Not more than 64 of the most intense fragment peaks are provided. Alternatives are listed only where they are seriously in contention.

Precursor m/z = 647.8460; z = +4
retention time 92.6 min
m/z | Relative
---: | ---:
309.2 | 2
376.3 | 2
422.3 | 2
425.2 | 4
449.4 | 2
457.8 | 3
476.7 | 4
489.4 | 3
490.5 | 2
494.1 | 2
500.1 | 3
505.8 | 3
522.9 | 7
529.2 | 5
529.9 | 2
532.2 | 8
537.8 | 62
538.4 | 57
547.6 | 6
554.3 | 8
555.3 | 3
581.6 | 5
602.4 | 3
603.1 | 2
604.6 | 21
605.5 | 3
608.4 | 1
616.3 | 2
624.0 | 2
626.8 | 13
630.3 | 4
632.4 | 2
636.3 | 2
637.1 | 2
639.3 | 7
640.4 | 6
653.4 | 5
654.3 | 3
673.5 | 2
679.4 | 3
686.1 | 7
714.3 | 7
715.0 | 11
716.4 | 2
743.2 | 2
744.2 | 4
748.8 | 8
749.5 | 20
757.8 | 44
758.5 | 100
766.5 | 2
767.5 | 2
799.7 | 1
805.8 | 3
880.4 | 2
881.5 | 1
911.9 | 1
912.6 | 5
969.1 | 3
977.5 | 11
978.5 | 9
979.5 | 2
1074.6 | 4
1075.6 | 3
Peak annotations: 554.3 y4, 653.4 y5, 977.5 y8, 1074.6 y9, 537.8 y9++, 532.2 y14+++, 604.6 b9++, 714.3 b11++, 757.8 b12++, 636.3 y5-NH3, 748.8 y13++ or b12-H2O++, 555.3 y4 isotope, 978.5 y8 isotope
Rank 1: (+229.16)-GRPPEMPVNYGSPPNLVEIHR
Est. probability: 99%
Next best: n/a
Modifications: a TMT 6/10/11-plex tag on the N-terminus
Chemical formula: C112[13C]4H183N32[15N]O32S
Monoisotopic mass: 2587.3532 Da
Explained intensity: 36%
Protein: Bromodomain and WD repeat-containing protein 1 (BRWD1, Q9NSI6)
Residues: 134-154
Taxon: Homo sapiens
Observed mass: 2587.355 Da
Order not shown by the fragments: G1-P7, V8-N9, Y10-G11, P14-L16, E18-R21

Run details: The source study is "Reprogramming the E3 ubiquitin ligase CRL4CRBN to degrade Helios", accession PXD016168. The sample derives from Homo sapiens. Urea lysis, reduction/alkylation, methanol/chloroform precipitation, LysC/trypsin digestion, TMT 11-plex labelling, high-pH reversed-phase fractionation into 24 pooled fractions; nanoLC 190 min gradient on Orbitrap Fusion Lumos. Recorded for this sample: run type: fraction series; strain: Jurkat; material: cells; health: T-cell acute lymphoblastic leukemia cell line; time: 4 hours; tmt channels: vehicle (DMSO) x3, ALV1 1 µM, ALV2 1 µM; fraction: 5. Protease for the digest: trypsin. The fragmentation method was CID, and the measurements were made on Orbitrap Fusion Lumos. Fragment masses are of low resolution, good to about 0.5 m/z.